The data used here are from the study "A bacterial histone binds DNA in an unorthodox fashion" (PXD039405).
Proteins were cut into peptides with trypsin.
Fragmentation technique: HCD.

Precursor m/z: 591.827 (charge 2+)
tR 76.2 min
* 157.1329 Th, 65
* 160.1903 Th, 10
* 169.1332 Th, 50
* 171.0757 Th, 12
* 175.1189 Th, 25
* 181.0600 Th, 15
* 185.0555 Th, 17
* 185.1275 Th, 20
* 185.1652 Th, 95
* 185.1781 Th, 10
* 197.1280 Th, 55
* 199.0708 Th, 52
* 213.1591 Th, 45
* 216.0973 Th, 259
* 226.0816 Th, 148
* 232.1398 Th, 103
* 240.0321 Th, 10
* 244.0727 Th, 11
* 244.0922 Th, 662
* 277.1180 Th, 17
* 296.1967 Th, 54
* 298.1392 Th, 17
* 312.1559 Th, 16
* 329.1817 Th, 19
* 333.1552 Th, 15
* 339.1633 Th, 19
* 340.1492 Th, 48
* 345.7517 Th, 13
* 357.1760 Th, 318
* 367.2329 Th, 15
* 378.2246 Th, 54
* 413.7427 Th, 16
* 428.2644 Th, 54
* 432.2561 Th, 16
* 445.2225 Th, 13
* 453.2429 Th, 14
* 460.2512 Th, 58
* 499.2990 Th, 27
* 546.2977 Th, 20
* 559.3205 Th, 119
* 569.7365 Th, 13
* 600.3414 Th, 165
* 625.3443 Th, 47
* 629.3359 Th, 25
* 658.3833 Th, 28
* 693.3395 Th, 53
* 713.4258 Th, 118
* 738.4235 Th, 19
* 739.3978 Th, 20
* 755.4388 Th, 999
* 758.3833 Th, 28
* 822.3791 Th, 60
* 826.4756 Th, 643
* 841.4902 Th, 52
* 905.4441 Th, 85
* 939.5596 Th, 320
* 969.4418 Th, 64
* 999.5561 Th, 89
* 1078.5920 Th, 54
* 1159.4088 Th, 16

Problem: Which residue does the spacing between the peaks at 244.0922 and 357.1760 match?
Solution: With a residue mass of 113.0841, leucine or isoleucine (L/I) matches the gap of 113.0838.

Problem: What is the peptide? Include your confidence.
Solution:
#1 NEIAPVVVEGR: 99%

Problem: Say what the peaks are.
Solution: y7 = 755.4388; b2 = 244.0922; y8 = 826.4756; y9 = 939.5596; b3 = 357.1760; a2 = 216.0973; b2-H2O = 226.0816; y5 = 559.3205; y2 = 232.1398; y4 = 460.2512; int PV = 197.1280; int PVV = 296.1967; y7(2+) = 378.2246; int PV-CO = 169.1332; b3-NH3 = 340.1492; y6 = 658.3833; y1 = 175.1189; b3-H2O = 339.1633; a3 = 329.1817; y8(2+) = 413.7427; int APVV = 367.2329
Probable co-eluting peptide: ALGTQITAPVGR [z=2] - b2 = 185.1275; y5 = 499.2990; y6 = 600.3414; y7 = 713.4258; y8 = 841.4902; y10 = 999.5561